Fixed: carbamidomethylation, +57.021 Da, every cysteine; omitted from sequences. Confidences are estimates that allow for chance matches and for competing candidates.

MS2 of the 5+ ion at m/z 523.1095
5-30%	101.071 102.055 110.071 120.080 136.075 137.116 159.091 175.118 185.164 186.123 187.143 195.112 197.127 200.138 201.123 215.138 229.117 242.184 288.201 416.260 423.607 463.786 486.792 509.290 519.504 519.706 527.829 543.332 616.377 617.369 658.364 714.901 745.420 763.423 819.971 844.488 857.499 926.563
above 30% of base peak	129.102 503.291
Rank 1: GKKKEELLKQLDDLKVELSQLR at M+1
Probability: 90%
Modifications: none | Calculated monoisotopic mass: 2609.5116 Da | Backbone bonds with an ion: 14 of 21 | Source protein: Large ribosomal subunit protein uL29 (RPL35, P42766) | Protein positions: 11-32 | Species: Homo sapiens
Peak labels: immonium Q 101.071, immonium E 102.055, y1+ 175.118, b2+ 186.123, internal-LS 201.123, internal-LD 229.117, internal-LK 242.184, y2+ 288.201, y3+ 416.260, b8++ 463.786, y8++ 486.792, y4+ 503.291, b13+++ 509.290, precursor-NH3^5 519.504, precursor-NH3^5 iso1 519.706, b9++ 527.829, y9++ 543.332, y5+ 616.377, y11++ 658.364, y12++ 714.901, y6+ 745.420, b13++ 763.423, b14++ 819.971, y7+ 844.488, b8+ 926.563

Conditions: Biological source: Homo sapiens. The sample: material: cell lysate; method: SILAC, Q Exactive; silac pair: MCF-10A vs MCF-7. Digest: trypsin. MS/MS fragmentation: HCD.